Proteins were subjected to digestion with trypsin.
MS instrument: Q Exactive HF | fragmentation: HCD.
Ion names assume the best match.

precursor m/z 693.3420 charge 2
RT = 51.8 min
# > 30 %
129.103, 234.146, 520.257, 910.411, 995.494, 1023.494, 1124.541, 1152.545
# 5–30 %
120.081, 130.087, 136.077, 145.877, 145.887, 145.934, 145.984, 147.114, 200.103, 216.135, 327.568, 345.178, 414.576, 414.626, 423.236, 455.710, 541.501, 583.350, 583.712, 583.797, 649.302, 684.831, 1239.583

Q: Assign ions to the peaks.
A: 147.11 (y(1)) | 234.15 (y(2)) | 520.26 (b(4)) | 649.30 (b(5)) | 910.41 (b(7)) | 455.71 (b(7)(2+)) | 1023.49 (b(8)) | 1152.55 (b(9)) | 1239.58 (b(10)) | 129.10 (y(1)-H2O) | 130.09 (y(1)-NH3) | 216.14 (y(2)-H2O) | 345.18 (y(3)-H2O) | 1124.54 (a(9)) | 684.83 (precursor-NH3(2+)) | 120.08 (imm. F)

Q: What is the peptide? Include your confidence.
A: FTRN[+0.9840]EFNLESK
Estimated probability: 0.90